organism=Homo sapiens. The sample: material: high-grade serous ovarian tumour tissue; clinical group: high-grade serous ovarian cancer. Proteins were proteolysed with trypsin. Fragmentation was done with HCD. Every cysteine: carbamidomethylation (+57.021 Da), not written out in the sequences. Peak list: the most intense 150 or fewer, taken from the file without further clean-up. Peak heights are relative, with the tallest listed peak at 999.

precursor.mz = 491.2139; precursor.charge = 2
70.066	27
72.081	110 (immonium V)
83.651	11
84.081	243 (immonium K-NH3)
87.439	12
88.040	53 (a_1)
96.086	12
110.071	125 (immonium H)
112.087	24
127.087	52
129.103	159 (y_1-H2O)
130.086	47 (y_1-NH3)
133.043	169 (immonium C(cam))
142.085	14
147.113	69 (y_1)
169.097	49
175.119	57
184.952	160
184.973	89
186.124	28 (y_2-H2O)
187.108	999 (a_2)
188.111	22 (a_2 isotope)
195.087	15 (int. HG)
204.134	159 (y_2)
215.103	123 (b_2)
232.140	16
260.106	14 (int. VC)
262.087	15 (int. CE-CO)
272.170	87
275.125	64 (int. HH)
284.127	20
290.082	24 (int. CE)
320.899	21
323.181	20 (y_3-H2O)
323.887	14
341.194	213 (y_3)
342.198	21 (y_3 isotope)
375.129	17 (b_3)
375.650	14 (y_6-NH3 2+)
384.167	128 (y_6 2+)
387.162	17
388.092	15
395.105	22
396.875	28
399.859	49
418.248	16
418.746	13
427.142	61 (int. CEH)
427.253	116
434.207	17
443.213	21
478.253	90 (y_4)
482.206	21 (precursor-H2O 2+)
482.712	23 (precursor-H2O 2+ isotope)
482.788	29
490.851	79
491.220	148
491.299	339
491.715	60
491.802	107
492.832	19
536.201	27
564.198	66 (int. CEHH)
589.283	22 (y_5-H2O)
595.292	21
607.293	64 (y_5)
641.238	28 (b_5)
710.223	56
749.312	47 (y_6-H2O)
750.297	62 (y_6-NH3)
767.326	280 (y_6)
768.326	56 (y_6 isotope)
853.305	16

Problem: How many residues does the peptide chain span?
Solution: Length: 8 residues.

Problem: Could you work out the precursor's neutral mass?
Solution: The calculation (m/z − 1.00728) × 2 returns 980.413 Da.

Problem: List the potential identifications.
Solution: DVCEHHGK
P(correct): 0.99

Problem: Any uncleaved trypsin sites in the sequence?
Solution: Count: 0.

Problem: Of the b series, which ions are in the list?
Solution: b2, b3 and b5.

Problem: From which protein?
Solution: E3 ubiquitin-protein ligase TRIM22 (TRIM22, Q8IYM9), residues 95 to 102.

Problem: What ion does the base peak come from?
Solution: m/z 187.108 represents a_2, namely the first 2 residues (DV), charge 1+, minus CO.